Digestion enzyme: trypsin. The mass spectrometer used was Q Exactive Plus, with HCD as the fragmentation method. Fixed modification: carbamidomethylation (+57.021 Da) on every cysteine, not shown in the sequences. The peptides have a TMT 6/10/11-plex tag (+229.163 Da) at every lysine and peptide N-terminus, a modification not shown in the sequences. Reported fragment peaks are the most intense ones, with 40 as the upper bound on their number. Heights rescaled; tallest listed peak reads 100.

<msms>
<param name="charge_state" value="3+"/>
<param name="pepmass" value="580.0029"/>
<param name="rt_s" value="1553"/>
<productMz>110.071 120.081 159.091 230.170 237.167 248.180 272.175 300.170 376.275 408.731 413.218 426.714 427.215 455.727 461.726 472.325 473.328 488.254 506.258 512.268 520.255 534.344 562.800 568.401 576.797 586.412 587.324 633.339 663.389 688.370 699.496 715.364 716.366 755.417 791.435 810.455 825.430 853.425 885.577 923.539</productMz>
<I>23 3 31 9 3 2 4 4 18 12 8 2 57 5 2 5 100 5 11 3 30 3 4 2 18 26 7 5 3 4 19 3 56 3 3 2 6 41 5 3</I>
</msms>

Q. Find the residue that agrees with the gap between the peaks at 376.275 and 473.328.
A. Taking the difference yields 97.053, in agreement with proline (P), residue mass 97.053.

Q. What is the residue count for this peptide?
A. 10 amino acid residues.

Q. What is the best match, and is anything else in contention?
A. EEVEHWLLPK
Posterior probability: 99%

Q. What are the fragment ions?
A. 110.071 imm. H | 159.091 imm. W | 230.170 whole tag | 237.167 y2^2 | 272.175 internal-WL-28 | 300.170 internal-WL | 376.275 y1 | 427.215 b5^2 | 473.328 y2 | 488.254 b2 | 520.255 b6^2 | 568.401 y3-18 | 576.797 b7^2 | 586.412 y3 | 587.324 b3 | 633.339 b8^2 | 688.370 a4 | 699.496 y4 | 716.366 b4 | 825.430 a5 | 853.425 b5 | 885.577 y5

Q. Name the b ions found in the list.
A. b2, b3, b4, b5, b6, b7 and b8.

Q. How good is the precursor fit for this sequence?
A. The m/z should be 580.0028 in theory, so the error is +0.1 ppm.

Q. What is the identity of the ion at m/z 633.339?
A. m/z 633.339: b8^2, the first 8 residues (EEVEHWLL), charge 2+.

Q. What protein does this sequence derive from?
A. Glycylpeptide N-tetradecanoyltransferase (CTHT_0018070, G0S2Q3, Chaetomium thermophilum), residues 421 to 430.